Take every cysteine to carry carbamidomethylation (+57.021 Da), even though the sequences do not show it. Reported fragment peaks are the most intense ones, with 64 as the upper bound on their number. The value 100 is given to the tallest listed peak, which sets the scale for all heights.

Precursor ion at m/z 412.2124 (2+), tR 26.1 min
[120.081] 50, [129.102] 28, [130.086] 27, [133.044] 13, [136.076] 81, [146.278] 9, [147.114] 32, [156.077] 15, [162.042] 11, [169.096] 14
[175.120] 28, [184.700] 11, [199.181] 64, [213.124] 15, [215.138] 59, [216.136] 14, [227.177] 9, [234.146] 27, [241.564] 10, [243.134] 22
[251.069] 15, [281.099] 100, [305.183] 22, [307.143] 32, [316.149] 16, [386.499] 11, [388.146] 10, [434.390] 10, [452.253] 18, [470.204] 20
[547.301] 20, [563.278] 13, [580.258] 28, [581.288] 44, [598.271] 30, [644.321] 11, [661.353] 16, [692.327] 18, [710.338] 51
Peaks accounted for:
y1 +K 147.114
y2 +S 234.146
y3 +A 305.183
y4 +F 452.253
y5 +E 581.288
y6 +E 710.338
b2 +LE 243.134
y1-H2O 129.102
y1-NH3 130.086
y2-H2O 216.136
y5-H2O 563.278
y6-H2O 692.327
a2 215.138
immonium F 120.081
Possible identities:
- LEEFASK - confident
Modified residues: none; Chemical formula: C37H58N8O13; Precursor mass error: -2.5 ppm; Intensity explained: 41%; Backbone bonds with an ion: 6 of 6; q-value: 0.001; Source protein: DNA, SC010 (AO090010000028, Q2TXS6); Location: 466-472; Stretches of unproven order: none

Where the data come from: Organisms in this study: Lathyrus oleraceus and Aspergillus oryzae RIB40. The sample: material: aqueous extract of colonized pea; time: 7 days; medium: whole yellow pea (solid-state fermentation). Proteins were digested with trypsin. Which instrument? Orbitrap Exploris 480.